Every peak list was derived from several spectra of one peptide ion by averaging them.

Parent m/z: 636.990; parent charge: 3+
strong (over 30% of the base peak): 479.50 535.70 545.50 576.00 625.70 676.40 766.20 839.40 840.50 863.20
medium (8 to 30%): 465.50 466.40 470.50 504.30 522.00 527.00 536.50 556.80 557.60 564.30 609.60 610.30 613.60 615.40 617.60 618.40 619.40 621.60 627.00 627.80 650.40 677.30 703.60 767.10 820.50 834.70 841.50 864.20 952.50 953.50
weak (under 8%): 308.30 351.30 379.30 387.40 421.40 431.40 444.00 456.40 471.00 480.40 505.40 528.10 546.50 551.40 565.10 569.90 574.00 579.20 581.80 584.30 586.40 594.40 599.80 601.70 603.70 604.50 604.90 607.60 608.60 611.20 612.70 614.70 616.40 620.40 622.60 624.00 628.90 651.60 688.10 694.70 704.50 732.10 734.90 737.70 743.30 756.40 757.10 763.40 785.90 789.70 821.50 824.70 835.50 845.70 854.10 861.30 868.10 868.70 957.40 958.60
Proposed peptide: ALGHGVDLGHIYGDSLER
Estimated confidence: 0.99
Modifications: none; Molecular formula: C83H129N25O27; Calculated monoisotopic mass: 1907.9490 Da; Bond coverage: 12 of 17; Taxon: Rattus norvegicus; Residues whose order the peaks leave open: G5-D7, S15-R18
Labelled peaks: 504.30 is y4+; 619.40 is y5+; 676.40 is y6+; 839.40 is y7+; 952.50 is y8+; 545.50 is y9++; 766.20 is y14++; 834.70 is y15++; 863.20 is y16++; 576.00 is y16+++; 613.60 is y17+++; 379.30 is b4+; 650.40 is b7+; 763.40 is b8+; 820.50 is b9+; 479.50 is b10++; 535.70 is b11++; 617.60 is b12++; 703.60 is b14++; 470.50 is b10-H2O++; 527.00 is b11-H2O++; 505.40 is y4+ 13C; 620.40 is y5+ 13C; 651.60 is b7+ 13C; 677.30 is y6+ 13C; 840.50 is y7+ 13C; 953.50 is y8+ 13C

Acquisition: Source organism: Rattus norvegicus. Precursor fragmentation: CID. MS2 resolution: low (0.5 m/z tolerance).